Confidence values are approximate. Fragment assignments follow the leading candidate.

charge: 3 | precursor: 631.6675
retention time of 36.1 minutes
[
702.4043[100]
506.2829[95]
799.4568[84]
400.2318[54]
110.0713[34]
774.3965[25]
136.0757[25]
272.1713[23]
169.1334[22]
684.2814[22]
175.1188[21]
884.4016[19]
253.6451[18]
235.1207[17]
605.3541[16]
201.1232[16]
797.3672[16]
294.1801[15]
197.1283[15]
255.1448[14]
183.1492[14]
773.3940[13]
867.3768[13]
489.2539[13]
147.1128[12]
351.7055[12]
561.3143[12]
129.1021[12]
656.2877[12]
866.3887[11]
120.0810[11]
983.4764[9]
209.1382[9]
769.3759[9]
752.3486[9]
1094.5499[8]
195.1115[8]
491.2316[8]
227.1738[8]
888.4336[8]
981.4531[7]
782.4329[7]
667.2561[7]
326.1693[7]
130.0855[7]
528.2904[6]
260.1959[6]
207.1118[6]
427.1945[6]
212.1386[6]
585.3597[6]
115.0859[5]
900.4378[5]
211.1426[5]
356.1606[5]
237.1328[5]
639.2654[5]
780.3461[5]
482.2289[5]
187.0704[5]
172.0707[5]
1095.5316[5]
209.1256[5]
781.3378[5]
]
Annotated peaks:
  175.1188 y1 +R
  272.1713 y2 +P
  506.2829 y4 +PH
  253.6451 y4++
  605.3541 y5 +V
  702.4043 y6 +P
  351.7055 y6++
  799.4568 y7 +P
  400.2318 y7++
  172.0707 b2 +GN
  684.2814 b6
  797.3672 b7 +I
  884.4016 b8 +S
  981.4531 b9 +P
  491.2316 b9++
  255.1448 y2-NH3
  489.2539 y4-NH3
  782.4329 y7-NH3
  667.2561 b6-NH3
  780.3461 b7-NH3
  866.3887 b8-H2O
  867.3768 b8-NH3
  482.2289 b9-H2O++
  656.2877 a6
  769.3759 a7
  169.1334 internal-PV-CO
  183.1492 internal-PI-CO
  195.1115 internal-PP
  197.1283 internal-PV
  201.1232 internal-IS
  211.1426 internal-PI
  235.1207 internal-PH
  294.1801 internal-PPV
  528.2904 internal-PPVPH
  110.0713 immonium H
  120.0810 immonium F
Hits:
1. GNNFNHISPIPPVPHPR	99%
Mods: none | Formula: C86H129N27O22 | Precursor error: +0.1 ppm | Precursor neutral mass: 1891.981 Da

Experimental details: Method used for fragmentation: HCD. These are synthetic peptides, not a digest.